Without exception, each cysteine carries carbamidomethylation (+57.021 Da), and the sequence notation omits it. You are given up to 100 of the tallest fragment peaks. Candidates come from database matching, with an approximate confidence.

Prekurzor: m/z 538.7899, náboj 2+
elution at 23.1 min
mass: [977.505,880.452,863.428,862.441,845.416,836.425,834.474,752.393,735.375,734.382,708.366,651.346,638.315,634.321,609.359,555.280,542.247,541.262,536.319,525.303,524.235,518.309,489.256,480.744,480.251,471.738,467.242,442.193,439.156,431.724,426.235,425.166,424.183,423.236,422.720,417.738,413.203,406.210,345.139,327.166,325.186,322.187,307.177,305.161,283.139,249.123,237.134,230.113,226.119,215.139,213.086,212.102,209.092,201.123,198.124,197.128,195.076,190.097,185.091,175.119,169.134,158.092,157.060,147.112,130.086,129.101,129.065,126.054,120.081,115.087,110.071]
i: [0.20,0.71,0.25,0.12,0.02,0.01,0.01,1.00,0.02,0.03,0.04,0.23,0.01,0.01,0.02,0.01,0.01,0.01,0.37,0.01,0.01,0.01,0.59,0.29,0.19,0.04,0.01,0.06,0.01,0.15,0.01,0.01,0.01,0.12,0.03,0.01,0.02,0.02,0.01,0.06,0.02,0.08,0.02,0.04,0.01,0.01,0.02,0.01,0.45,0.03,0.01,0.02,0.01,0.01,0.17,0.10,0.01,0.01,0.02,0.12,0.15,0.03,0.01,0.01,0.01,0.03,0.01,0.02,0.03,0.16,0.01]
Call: VPQTDLTFR
How sure: 99%
Next best: none
Calculated mass: 1075.5662 Da | Bonds covered: 8 of 8
Identified fragments:
120.08: imm(F)
158.09: y1-NH3+
169.13: a2+
175.12: y1+
197.13: b2+
198.12: int(PQ-CO)
212.10: int(QT-H2O)
215.14: int(LT)
226.12: int(PQ)
230.11: int(QT)
249.12: int(TF)
305.16: y2-NH3+
307.18: b3-H2O+
322.19: y2+
325.19: b3+
327.17: int(PQT)
345.14: int(QTD)
406.21: y3-NH3+
423.24: y3+
426.24: b4+
431.72: y7-H2O++
442.19: int(PQTD)
480.25: y8-H2O++
480.74: y8-NH3++
489.26: y8++
518.31: y4-H2O+
524.24: b5-NH3+
536.32: y4+
541.26: b5+
555.28: int(PQTDL)
634.32: y5-NH3+
651.35: y5+
734.38: y6-H2O+
752.39: y6+
862.44: y7-H2O+
863.43: y7-NH3+
880.45: y7+
977.51: y8+

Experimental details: Digestion protease: trypsin. Instrument of acquisition: Q Exactive.